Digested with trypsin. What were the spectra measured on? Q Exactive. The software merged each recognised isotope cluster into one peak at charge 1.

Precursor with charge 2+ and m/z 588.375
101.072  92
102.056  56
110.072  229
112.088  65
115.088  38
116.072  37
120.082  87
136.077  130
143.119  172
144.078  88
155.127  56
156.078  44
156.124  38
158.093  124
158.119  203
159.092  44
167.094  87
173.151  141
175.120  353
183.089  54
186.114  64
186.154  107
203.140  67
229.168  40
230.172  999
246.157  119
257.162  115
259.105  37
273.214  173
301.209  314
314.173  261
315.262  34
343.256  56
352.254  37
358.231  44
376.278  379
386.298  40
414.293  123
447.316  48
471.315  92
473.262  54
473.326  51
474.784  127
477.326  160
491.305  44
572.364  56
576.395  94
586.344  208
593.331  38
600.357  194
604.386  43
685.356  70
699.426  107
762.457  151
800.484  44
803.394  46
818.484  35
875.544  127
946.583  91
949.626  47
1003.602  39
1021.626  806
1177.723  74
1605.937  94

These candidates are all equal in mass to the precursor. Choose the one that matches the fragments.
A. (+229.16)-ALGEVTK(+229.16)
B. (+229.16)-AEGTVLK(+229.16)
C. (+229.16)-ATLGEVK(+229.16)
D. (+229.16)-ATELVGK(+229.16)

Answer A: (+229.16)-ALGEVTK(+229.16).

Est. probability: 99%
Peak labels: 102.056 (E immonium), 230.172 (whole tag), 273.214 (a_1+), 301.209 (b_1+), 376.278 (y_1+), 386.298 (a_2+), 414.293 (b_2+), 471.315 (b_3+), 477.326 (y_2+), 572.364 (a_4+), 576.395 (y_3+), 600.357 (b_4+), 699.426 (b_5+), 762.457 (y_5+), 875.544 (y_6+)